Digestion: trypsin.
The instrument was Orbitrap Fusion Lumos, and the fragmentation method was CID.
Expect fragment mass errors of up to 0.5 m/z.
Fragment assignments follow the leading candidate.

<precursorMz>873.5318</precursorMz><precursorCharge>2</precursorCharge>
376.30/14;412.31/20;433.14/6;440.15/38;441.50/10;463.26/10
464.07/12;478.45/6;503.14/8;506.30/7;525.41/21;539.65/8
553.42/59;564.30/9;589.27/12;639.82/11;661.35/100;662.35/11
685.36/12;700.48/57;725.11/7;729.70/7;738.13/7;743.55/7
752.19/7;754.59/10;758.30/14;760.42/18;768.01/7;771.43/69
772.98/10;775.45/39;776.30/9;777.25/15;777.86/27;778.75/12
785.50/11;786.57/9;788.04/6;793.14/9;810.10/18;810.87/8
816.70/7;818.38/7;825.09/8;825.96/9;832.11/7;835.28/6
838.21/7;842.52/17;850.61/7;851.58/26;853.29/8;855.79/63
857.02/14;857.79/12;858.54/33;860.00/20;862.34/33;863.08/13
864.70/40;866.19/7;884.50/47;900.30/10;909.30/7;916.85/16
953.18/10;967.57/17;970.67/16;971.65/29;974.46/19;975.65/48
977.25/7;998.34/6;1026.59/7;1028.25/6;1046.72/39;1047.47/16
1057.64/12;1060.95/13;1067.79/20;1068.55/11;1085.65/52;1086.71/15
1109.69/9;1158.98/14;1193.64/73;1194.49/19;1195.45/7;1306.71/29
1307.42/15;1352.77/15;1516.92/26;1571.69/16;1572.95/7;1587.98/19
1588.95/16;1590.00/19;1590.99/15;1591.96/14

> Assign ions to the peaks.
376.30 = y1 +K(+229.16), 463.26 = y2 +S, 564.30 = y3 +T, 661.35 = y4 +P, 775.45 = y5 +N, 862.34 = y6 +S, 975.65 = y7 +L, 1046.72 = y8 +A, 1193.64 = y9 +F, 1306.71 = y10 +I, 440.15 = b2 +(+229.16)-PI, 553.42 = b3 +I, 700.48 = b4 +F, 771.43 = b5 +A, 884.50 = b6 +L, 971.65 = b7 +S, 1085.65 = b8 +N, 1352.77 = b11-H2O, 412.31 = a2, 525.41 = a3, 743.55 = a5, 864.70 = parent-H2O²⁺, 662.35 = y4 iso1, 776.30 = y5 iso1, 1086.71 = b8 iso1, 1194.49 = y9 iso1

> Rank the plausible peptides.
(+229.16)-PIIFALSNPTSK(+229.16) - high